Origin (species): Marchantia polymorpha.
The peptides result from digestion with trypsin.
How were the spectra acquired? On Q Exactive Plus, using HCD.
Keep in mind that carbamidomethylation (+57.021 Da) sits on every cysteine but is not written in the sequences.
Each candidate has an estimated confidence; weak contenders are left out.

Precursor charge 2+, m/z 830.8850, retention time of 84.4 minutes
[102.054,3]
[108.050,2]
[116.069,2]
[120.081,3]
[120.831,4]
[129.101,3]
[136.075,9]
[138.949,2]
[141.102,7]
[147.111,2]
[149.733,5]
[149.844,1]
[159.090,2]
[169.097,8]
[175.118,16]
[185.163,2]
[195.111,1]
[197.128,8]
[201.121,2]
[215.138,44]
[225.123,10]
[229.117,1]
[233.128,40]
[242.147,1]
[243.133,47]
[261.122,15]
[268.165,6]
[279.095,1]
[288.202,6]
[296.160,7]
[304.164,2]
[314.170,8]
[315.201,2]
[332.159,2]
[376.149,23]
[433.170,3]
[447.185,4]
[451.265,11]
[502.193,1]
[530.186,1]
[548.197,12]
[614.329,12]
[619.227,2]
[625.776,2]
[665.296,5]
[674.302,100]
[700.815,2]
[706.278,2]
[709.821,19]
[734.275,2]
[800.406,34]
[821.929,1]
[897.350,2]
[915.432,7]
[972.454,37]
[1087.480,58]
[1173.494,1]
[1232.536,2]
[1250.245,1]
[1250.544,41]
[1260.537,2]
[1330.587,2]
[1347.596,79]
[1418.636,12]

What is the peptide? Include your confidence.
  ELAPYDGDWYYIR - very strong, 99%

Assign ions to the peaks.
102.054,a1
136.075,imm. Y
141.102,internal AP-CO
159.090,imm. W
169.097,internal AP
175.118,y1
215.138,a2
225.123,b2-H2O
233.128,internal PY-CO
243.133,b2
261.122,internal PY
279.095,internal YD
288.202,y2
296.160,b3-H2O
314.170,b3
332.159,internal APY
376.149,internal PYD
433.170,internal PYDG
447.185,internal APYD
451.265,y3
548.197,internal PYDGD
614.329,y4
625.776,y9++
665.296,y10-H2O++
674.302,y10++
700.815,y11-H2O++
709.821,y11++
734.275,internal PYDGDW
800.406,y5
915.432,y6
972.454,y7
1087.480,y8
1232.536,y9-H2O
1250.544,y9
1347.596,y10
1418.636,y11

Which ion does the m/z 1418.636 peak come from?
The peak at m/z 1418.636 belongs to y11, i.e. the last 11 residues (APYDGDWYYIR), charge 1+.